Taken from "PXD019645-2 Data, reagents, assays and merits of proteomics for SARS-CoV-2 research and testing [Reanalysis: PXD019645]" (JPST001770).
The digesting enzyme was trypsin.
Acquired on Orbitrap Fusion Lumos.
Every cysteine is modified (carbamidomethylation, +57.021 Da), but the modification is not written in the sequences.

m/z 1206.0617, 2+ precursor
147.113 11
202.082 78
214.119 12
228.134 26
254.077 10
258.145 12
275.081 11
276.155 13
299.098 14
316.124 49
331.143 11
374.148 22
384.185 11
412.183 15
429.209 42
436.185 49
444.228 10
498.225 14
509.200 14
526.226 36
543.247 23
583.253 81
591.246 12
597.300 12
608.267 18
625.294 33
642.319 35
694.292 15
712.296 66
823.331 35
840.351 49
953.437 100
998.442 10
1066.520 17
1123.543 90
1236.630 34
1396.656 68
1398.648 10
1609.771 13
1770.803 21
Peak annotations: {"y1 +K": 147.113, "y2 +E": 276.155, "y3 +C": 436.185, "y4 +F": 583.253, "y5 +E": 712.296, "y6 +Q": 840.351, "y7 +L": 953.437, "y8 +I": 1066.520, "y9 +G": 1123.543, "y10 +L": 1236.630, "y11 +C": 1396.656, "y13 +NV": 1609.771, "b2 +NS": 202.082, "b3 +N": 316.124, "b4 +L": 429.209, "b5 +N": 543.247, "b6 +V": 642.319, "y2-H2O": 258.145, "y6-NH3": 823.331, "b3-NH3": 299.098, "b4-NH3": 412.183, "b5-NH3": 526.226, "b6-NH3": 625.294, "b9-NH3": 998.442, "internal-NV": 214.119, "internal-NL": 228.134, "internal-CN": 275.081, "internal-CLG": 331.143, "internal-NVC": 374.148, "internal-CLGI": 444.228}
Best candidate: NSNLNVCNVCLGILQEFCEK (99%)
PTMs: only the fixed ones; Calculated mass: 2410.1079 Da; Matched intensity: 89%; Backbone bonds with an ion: 17 of 19; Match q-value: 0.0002; Precursor neutral mass: 2410.109 Da